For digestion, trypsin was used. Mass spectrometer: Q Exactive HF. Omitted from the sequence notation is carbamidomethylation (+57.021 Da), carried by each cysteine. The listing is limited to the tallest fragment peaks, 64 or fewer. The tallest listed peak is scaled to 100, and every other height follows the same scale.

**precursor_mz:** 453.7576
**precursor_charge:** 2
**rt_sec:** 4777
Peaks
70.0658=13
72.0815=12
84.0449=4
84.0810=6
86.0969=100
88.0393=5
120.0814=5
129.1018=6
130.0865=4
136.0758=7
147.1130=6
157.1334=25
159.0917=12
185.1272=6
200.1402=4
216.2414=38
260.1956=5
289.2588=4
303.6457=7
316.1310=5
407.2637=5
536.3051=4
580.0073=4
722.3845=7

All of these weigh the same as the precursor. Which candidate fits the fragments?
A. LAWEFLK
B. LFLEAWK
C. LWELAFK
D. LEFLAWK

Answer: A

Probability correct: 99%
What each peak is: 84.04: imm E-18 | 84.08: imm K-17 | 86.10: imm L/I | 120.08: imm F | 129.10: y1-18 | 130.09: y1-17 | 147.11: y1 | 157.13: a2 | 159.09: imm W | 185.13: b2 | 260.20: y2 | 407.26: y3 | 536.31: y4 | 722.38: y5